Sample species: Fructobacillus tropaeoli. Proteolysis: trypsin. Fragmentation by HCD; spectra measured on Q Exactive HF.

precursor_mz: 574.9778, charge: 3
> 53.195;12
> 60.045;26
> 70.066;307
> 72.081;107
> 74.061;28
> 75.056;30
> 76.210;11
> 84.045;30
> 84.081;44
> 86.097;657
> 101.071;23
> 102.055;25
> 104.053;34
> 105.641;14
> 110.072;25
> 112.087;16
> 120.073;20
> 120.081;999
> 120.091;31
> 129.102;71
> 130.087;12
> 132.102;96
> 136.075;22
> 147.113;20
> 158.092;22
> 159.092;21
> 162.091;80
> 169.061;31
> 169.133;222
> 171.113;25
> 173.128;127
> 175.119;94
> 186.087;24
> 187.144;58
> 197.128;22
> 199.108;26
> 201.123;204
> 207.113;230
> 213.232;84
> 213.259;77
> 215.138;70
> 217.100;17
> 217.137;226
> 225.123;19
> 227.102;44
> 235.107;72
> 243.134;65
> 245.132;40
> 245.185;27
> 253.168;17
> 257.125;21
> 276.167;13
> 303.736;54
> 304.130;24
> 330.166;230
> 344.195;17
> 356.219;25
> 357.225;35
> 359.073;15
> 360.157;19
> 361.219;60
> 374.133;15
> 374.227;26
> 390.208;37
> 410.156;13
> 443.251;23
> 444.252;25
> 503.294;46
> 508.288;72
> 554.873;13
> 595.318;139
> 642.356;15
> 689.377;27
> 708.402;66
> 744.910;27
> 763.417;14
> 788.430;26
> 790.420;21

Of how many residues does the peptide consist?
The peptide is 15 residues long.

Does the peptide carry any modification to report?
No, there is none to report.

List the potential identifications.
FSSLRPTPELSFSVR
Confidence: firm
Other contenders: -

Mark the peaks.
mz,ion
175.119,y1
361.219,y3
508.288,y4
595.318,y5
708.402,y6
744.910,y13^2
788.430,y14^2
235.107,b2
158.092,y1-NH3
344.195,y3-NH3
304.130,b3-H2O
207.113,a2
171.113,int PT-CO
173.128,int SL-CO
199.108,int PT
201.123,int SL
215.138,int EL-CO
225.123,int EL-H2O
227.102,int PE
243.134,int EL
330.166,int ELS
357.225,int SLR
444.252,int SSLR
60.045,immonium S
70.066,immonium P
72.081,immonium V
74.061,immonium T
84.045,immonium E-H2O
86.097,immonium L/I
102.055,immonium E
112.087,immonium R-NH3
120.081,immonium F